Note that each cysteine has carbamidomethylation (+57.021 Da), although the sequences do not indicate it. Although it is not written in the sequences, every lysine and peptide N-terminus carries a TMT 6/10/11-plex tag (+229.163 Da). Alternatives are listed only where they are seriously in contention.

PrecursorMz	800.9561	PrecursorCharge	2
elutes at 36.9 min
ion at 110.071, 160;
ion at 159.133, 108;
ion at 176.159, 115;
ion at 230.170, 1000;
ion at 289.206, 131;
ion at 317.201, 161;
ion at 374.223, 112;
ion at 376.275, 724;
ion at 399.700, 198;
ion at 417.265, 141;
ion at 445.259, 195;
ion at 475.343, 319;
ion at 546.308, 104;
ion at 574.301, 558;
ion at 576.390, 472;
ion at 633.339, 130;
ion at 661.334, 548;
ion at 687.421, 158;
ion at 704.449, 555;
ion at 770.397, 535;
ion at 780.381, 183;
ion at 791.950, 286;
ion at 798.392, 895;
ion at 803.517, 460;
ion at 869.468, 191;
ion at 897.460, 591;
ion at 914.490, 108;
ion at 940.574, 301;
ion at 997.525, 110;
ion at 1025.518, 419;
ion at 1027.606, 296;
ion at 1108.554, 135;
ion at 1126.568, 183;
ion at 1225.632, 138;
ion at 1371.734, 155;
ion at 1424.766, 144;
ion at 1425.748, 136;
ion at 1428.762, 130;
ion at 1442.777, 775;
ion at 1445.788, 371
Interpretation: SGAESHVQTVK
Certainty: 99%
Monoisotopic mass: 1599.8986 Da
Mass error: -0.6 ppm
Matched intensity: 84%
Bond coverage: 10 of 10
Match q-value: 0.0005
Measured neutral mass: 1599.898 Da
Specificity: one end was not made by the enzyme
Fragment assignments:
110.071 → imm. H
230.170 → tag ion
289.206 → a1
317.201 → b1
374.223 → b2
376.275 → y1
399.700 → b6²⁺
417.265 → a3
445.259 → b3
475.343 → y2
546.308 → a4
574.301 → b4
576.390 → y3
633.339 → a5
661.334 → b5
687.421 → y4-NH3
704.449 → y4
770.397 → a6
780.381 → b6-H2O
791.950 → precursor-H2O²⁺
798.392 → b6
803.517 → y5
869.468 → a7
897.460 → b7
940.574 → y6
997.525 → a8
1025.518 → b8
1027.606 → y7
1108.554 → b9-H2O
1126.568 → b9
1225.632 → b10

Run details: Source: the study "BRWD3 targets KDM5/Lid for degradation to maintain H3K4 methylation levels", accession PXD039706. Taxonomy: Drosophila melanogaster. Sample conditions: material: embryos; time: 18-24 h after egg laying; extract: anti-HA immunoprecipitation; mixed conditions: BRWD3-HA IP and Oregon-R control IP, 3 replicates each. The peptides result from digestion with trypsin. Fragmentation: HCD; instrument: Orbitrap Fusion.